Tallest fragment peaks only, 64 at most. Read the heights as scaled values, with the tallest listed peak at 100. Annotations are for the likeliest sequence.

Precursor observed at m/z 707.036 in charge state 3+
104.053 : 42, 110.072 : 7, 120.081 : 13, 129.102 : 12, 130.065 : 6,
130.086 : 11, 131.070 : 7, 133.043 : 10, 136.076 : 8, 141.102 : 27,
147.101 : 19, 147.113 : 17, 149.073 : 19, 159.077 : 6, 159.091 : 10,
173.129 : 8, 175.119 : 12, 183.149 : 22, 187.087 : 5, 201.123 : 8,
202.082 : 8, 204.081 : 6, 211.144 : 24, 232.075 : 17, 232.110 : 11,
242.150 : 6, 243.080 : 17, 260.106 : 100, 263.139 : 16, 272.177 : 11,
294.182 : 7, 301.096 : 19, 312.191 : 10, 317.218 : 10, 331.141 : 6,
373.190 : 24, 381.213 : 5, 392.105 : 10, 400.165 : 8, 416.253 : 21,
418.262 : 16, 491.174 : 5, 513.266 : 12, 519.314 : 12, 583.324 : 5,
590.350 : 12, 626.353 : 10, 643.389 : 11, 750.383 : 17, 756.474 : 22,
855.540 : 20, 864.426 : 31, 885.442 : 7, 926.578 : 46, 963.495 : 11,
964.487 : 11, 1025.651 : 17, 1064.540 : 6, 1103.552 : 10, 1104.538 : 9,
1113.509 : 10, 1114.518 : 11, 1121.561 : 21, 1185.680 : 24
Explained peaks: imm. M = 104.053, y(1)-18 = 129.102, y(1)-17 = 130.086, imm. C(cam) = 133.043, y(1) = 147.113, GT internal = 159.077, LP-28 internal = 183.149, y(4)-17^2 = 201.123, SN internal = 202.082, C[Carbamidomethyl]A-28 internal = 204.081, LP internal = 211.144, C[Carbamidomethyl]A internal = 232.075, a(2) = 232.110, QL internal = 242.150, b(2)-17 = 243.080, b(2) = 260.106, PLT-18 internal = 294.182, PLT internal = 312.191, y(3) = 317.218, b(3) = 373.190, y(4) = 418.262, PLTSN internal = 513.266, y(5) = 519.314, b(5) = 583.324, y(6) = 590.350, PLTSNL internal = 626.353, y(7) = 750.383, y(8) = 864.426, b(8) = 885.442, y(9) = 963.495, y(10) = 1064.540, y(11)-18 = 1103.552, y(11)-17 = 1104.538, y(11) = 1121.561
Proposed peptides:
- MQLPLTSNLGTVNC[Carbamidomethyl]ATTGIK	secure, 99%
Modifications: carbamidomethylation on C14
Molecular formula: C89H155N25O30S2
Calculated mass: 2118.0813 Da
Intensity explained: 57%
Cleavages seen: 14 of 19
Observed mass: 2118.086 Da
Stretches of unproven order: M1-Q2, P4-L5, T6-N8, G18-I19

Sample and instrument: Species of origin: Chlamydomonas reinhardtii. Experimental condition: strain: 21gr (CC-1690, mt+); genotype: wild type; material: cilia. Digest: trypsin. Fragmentation: HCD; instrument: Q Exactive HF.